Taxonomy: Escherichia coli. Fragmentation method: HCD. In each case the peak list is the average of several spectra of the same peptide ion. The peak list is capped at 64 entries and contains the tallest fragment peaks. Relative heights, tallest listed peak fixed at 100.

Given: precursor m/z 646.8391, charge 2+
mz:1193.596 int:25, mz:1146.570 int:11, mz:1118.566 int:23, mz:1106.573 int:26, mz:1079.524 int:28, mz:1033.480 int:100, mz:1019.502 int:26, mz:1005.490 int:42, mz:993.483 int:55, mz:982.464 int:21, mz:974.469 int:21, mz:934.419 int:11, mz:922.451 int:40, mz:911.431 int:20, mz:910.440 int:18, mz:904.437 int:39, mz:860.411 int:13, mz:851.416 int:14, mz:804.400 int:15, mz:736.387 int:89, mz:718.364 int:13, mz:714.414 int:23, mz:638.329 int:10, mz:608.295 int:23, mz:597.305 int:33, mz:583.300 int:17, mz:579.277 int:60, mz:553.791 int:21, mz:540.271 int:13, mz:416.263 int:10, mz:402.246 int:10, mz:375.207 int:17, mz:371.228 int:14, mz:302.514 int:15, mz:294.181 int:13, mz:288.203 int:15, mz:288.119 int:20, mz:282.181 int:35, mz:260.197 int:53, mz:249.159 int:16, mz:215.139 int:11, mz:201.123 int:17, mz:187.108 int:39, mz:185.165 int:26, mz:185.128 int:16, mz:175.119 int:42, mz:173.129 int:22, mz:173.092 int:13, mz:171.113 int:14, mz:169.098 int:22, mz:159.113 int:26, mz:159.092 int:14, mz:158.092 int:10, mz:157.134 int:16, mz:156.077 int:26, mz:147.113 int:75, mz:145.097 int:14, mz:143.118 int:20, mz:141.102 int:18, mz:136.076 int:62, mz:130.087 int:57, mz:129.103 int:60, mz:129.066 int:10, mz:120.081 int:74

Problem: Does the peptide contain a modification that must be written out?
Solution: Yes. Reportable: a sodium ion in place of a proton on D6.

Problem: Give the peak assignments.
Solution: 147.113 y1 +K, 260.197 y2 +I, 714.414 y6, 851.416 y7 +D(+21.98), 922.451 y8 +A, 993.483 y9 +A, 1106.573 y10 +L, 553.791 y10^2, 1193.596 y11 +S, 597.305 y11^2, 187.108 b2 +VS, 371.228 b4 +LA, 579.277 b6 +AD(+21.98), 904.437 b9 +PVE, 1033.480 b10 +E, 1146.570 b11 +I, 129.103 y1-18, 130.087 y1-17, 169.098 b2-18, 282.181 b3-18, 159.113 a2, 1005.490 a10, 1118.566 a11, 638.329 precursor-17^2, 157.134 internal LA-28, 173.129 internal SL-28, 185.128 internal LA, 201.123 internal SL

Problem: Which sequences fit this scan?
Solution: VSLAADPVEEIK plus a sodium ion in place of a proton (+21.982 Da), site not determined (99%)

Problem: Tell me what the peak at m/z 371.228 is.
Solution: m/z 371.228 represents b4, namely the first 4 residues (VSLA), charge 1+.

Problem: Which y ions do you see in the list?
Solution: y1, y2, y6, y7, y8, y9, y10 and y11.